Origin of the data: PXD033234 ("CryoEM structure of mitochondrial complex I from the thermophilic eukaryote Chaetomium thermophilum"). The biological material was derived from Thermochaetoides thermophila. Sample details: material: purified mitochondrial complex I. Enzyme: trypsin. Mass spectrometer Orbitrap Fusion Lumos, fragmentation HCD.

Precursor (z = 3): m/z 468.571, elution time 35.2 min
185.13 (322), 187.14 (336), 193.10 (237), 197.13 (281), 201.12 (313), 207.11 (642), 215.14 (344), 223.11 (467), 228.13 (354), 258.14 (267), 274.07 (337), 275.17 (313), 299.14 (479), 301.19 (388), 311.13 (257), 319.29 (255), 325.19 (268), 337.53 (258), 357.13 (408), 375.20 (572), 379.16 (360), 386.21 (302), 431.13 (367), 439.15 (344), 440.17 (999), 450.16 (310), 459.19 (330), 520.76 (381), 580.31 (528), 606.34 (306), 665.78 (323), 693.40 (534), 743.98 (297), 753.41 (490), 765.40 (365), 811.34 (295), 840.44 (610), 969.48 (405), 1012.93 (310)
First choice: YSLAESFAMTKR (prob. 0.90)
Modifications: none; Molecular formula: C62H98N16O19S; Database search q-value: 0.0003; Protein match: J domain-containing protein (CTHT_0060520, G0SF21); Protein positions: 93-104; Species: Chaetomium thermophilum; Precursor neutral mass: 1402.691 Da; Stretches of unproven order: Y1-L3, A8-R12
Fragment assignments: 223.11 is a2 | 520.76 is y9²⁺ | 606.34 is y5 | 753.41 is y6 | 840.44 is y7 | 969.48 is y8